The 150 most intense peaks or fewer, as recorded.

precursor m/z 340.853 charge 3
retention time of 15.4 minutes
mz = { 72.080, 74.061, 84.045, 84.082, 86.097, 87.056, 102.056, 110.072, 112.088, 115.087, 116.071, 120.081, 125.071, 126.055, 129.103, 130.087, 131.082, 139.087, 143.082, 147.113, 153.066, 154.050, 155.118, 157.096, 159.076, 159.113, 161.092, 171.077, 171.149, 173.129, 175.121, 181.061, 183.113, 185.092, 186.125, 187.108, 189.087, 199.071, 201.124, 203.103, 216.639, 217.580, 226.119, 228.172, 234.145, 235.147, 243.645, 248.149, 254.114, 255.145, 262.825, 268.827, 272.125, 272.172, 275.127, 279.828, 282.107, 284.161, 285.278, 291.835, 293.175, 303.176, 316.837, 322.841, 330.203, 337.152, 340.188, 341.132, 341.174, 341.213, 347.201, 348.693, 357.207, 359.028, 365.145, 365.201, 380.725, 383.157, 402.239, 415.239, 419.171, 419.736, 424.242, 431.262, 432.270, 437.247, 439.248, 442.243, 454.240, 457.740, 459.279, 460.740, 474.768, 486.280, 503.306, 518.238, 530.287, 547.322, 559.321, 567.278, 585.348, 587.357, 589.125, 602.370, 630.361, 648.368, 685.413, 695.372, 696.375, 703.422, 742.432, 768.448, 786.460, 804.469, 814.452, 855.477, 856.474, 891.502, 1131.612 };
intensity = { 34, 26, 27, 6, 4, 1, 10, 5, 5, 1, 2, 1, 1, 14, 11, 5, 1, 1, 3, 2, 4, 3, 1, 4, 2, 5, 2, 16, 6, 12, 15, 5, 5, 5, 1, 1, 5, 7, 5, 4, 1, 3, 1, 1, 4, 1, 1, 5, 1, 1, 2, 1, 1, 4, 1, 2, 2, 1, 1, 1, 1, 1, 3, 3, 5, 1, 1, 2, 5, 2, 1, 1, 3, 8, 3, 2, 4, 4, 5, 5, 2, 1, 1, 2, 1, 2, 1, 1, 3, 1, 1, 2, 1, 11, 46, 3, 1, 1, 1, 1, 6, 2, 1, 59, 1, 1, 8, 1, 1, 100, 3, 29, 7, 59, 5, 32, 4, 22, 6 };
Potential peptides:
* ESTTVATRR 99%
Modified residues: none | Elemental formula: C40H73N15O16 | Monoisotopic mass: 1019.5360 Da | Matched intensity: 62% | Backbone bonds with an ion: 7 of 8 | From protein: Ribosomal oxygenase 2 (RIOX2, Q8IUF8)
Assigned peaks:
703.422 y6
602.370 y5
804.469 y7
503.306 y4
72.080 imm(V)
84.045 imm(E-H2O)
74.061 imm(T)
891.502 y8
175.121 y1
173.129 internal TV-CO
486.280 y4-NH3
102.056 a1
685.413 y6-H2O
199.071 b2-H2O
786.460 y7-H2O
585.348 y5-NH3
112.088 imm(R-NH3)
185.092 internal TT-H2O
189.087 a2
183.113 internal TV-H2O
201.124 internal TV
415.239 y3-NH3
203.103 internal TT
518.238 b5
437.247 y8-H2O(2+)
419.171 b4
268.827 y7(3+)
243.645 y4-NH3(2+)
293.175 y5-NH3(2+)
216.639 y3(2+)
235.147 y6(3+)

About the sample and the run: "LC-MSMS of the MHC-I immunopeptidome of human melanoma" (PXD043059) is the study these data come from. Organism: Homo sapiens. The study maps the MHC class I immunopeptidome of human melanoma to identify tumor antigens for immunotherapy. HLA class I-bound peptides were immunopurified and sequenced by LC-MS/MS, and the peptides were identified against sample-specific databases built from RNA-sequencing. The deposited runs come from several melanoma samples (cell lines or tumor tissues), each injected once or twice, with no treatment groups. No enzymatic digestion preceded the measurement of these peptides. Spectrometer: orbitrap.